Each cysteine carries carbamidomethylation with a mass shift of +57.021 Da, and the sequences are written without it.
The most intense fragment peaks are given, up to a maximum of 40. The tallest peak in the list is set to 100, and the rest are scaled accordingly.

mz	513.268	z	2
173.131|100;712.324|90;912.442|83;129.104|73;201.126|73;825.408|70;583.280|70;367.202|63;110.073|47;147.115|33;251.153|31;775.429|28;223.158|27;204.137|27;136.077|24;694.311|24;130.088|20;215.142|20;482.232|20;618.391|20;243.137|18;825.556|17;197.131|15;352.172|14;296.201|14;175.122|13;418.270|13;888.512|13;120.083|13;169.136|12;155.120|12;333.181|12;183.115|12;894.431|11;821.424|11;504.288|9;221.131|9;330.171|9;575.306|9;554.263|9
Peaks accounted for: 147.115 [y1 +K], 204.137 [y2 +G], 367.202 [y3 +Y], 482.232 [y4 +D], 583.280 [y5 +T], 712.324 [y6 +E], 825.408 [y7 +I], 912.442 [y8 +S], 201.126 [b2 +LS], 129.104 [y1-H2O], 130.088 [y1-NH3], 694.311 [y6-H2O], 894.431 [y8-H2O], 183.115 [b2-H2O], 296.201 [b3-H2O], 173.131 [a2], 215.142 [internal-IE-CO], 243.137 [internal-IE], 330.171 [internal-SIE], 136.077 [immonium Y]
Peptide call: LSIETDYGK
Confidence in the match: 99%
Mods: none
Calculated mass: 1024.5077 Da
Explained intensity: 72%
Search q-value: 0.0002

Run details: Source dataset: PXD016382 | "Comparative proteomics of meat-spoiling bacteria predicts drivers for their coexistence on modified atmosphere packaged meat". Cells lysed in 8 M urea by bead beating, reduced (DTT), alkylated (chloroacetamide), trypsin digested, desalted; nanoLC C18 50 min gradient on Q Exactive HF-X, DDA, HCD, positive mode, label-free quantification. The sample: material: bacterial cells; medium: meat simulation medium; time: exponential growth phase. Protease used: trypsin. Recorded with HCD fragmentation (instrument: Q Exactive HF-X).